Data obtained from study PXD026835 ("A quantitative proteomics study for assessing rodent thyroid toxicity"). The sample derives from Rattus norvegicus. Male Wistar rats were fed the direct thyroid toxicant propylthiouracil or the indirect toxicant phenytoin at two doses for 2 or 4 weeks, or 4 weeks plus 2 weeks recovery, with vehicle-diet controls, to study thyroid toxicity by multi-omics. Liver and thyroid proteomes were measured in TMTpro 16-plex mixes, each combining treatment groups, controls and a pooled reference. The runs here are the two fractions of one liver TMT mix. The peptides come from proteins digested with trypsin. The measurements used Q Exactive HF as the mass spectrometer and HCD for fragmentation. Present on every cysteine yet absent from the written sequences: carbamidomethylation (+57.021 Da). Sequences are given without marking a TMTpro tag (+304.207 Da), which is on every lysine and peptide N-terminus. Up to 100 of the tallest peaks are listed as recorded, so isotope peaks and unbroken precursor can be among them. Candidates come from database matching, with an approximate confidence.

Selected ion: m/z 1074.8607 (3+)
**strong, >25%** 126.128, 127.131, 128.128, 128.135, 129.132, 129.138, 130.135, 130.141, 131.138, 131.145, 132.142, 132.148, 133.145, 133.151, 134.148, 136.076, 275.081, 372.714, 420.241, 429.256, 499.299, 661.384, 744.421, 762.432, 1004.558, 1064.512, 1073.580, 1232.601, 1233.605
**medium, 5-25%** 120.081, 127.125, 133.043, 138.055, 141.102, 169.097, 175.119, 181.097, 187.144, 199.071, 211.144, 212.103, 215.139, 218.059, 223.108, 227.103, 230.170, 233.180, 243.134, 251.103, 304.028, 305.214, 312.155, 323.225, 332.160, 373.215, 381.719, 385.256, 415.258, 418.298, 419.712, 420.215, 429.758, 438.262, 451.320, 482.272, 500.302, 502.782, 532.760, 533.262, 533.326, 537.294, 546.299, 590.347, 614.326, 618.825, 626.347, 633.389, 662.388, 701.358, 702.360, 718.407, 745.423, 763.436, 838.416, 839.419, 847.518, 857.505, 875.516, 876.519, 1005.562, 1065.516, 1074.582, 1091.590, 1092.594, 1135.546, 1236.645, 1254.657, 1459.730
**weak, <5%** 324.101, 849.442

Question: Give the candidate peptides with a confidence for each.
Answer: DLGATIESYVSYCGGLPAPEHSDNPLR
Certainty: 99%
Competing matches: none

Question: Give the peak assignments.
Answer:
136.076  imm. Y
762.432  b5
1232.601  y11
499.299  y4
128.135  reporter
129.138  reporter
130.135  reporter
129.132  reporter
130.141  reporter
744.421  b5-H2O
661.384  b4
134.148  reporter
128.128  reporter
133.151  reporter
127.131  reporter
132.148  reporter
131.138  reporter
133.145  reporter
126.128  reporter
420.241  b1
1233.605  y11 iso1
132.142  reporter
275.081  int CGG
131.145  reporter
1064.512  y9
1004.558  b7
875.516  b6
532.760  y9++
175.119  y1
838.416  y7
590.347  b3
1091.590  b8
127.125  reporter
701.358  y6
419.712  y7++
305.214  cleaved tag
223.108  int SY-CO
385.256  y3
533.326  b2
763.436  b5 iso1
141.102  int PA-CO
1065.516  y9 iso1
857.505  b6-H2O
500.302  y4 iso1
133.043  imm. C(cam)
169.097  int PA
482.272  y4-NH3
251.103  int SY
533.262  y9++ iso1
243.134  int IE
1005.562  b7 iso1
218.059  int CG
633.389  a4
662.388  b4 iso1
745.423  b5-H2O iso1
1236.645  b9-H2O
215.139  int TI
227.103  int PE
1092.594  b8 iso1
1459.730  y14
614.326  y5
839.419  y7 iso1
187.144  int TI-CO
876.519  b6 iso1
211.144  int LP
420.215  y7++ iso1
1254.657  b9
1135.546  y10
212.103  int NP
702.360  y6 iso1
847.518  a6
324.101  int YC

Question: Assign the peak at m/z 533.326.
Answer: The peak at m/z 533.326 comes from b2, that is, the first 2 residues (DL), charge 1+.

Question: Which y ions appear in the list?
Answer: y1, y3, y4, y5, y6, y7, y9, y10, y11 and y14.

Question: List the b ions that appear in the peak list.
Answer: b1, b2, b3, b4, b5, b6, b7, b8 and b9.

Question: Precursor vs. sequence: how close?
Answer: The computed m/z is 1074.8614; the error is therefore -0.7 ppm.